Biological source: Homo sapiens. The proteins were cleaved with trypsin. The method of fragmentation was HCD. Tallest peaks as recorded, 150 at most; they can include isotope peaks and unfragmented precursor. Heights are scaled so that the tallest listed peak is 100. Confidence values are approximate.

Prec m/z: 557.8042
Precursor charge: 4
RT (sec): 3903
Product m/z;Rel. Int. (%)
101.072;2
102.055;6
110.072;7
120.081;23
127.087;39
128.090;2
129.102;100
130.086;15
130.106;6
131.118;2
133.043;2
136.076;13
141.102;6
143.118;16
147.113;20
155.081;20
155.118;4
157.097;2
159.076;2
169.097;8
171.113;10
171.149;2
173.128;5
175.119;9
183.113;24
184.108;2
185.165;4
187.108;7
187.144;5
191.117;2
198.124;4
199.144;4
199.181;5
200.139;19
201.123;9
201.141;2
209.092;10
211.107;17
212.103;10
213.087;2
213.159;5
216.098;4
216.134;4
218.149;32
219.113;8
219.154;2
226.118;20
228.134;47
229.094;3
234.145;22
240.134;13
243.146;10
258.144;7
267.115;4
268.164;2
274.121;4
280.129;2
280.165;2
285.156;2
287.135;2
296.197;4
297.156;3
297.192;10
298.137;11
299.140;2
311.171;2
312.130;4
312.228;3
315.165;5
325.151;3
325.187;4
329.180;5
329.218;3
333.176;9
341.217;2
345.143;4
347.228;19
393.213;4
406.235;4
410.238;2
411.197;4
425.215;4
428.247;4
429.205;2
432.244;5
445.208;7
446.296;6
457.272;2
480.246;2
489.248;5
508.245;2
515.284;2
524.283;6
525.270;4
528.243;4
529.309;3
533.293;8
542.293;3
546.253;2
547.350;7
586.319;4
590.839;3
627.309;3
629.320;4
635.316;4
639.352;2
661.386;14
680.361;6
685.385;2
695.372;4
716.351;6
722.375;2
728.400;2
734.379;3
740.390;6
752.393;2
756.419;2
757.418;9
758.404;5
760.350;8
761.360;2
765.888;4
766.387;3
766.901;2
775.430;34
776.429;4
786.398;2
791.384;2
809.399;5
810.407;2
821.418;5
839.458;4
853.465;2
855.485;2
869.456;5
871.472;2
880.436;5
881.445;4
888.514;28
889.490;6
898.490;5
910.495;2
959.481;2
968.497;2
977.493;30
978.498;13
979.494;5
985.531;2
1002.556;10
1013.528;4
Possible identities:
1. GPGLEKTGVAVNKPAEFTVDAK, probability 0.99
Modified residues: none; Monoisotopic mass: 2227.1848 Da; Explained intensity: 48%; Backbone bonds with an ion: 15 of 21; From protein: Filamin-A (FLNA, P21333); Location: 679-700; Species: Homo sapiens
What each peak is: 147.11 [y1], 218.15 [y2], 333.18 [y3], 432.24 [y4], 533.29 [y5], 680.36 [y6], 809.40 [y7], 880.44 [y8], 977.49 [y9], 489.25 [y9^2+], 695.37 [y13^2+], 155.08 [b2], 212.10 [b3], 325.19 [b4], 740.39 [b8], 839.46 [b9], 910.50 [b10], 129.10 [y1-H2O], 130.09 [y1-NH3], 200.14 [y2-H2O], 201.12 [y2-NH3], 315.17 [y3-H2O], 515.28 [y5-H2O], 258.14 [y5-H2O^2+], 791.38 [y7-H2O], 959.48 [y9-H2O], 480.25 [y9-H2O^2+], 722.38 [b8-H2O], 127.09 [a2], 184.11 [a3], 297.19 [a4], 228.13 [int(GVA)], 268.16 [int(PGL)], 280.13 [int(PAE-H2O)], 285.16 [int(AVN)], 298.14 [int(PAE)], 329.18 [int(TGVA)], 428.25 [int(GLEK)], 445.21 [int(PAEF)], 546.25 [int(PAEFT)], 102.06 [E immonium], 120.08 [F immonium], 128.09 [a2 13C], 130.11 [y1-H2O 13C], 201.14 [y2-H2O 13C], 219.15 [y2 13C], 299.14 [int(PAE) 13C], 810.41 [y7 13C], 881.45 [y8 13C], 978.50 [y9 13C], 979.49 [y9 13C2]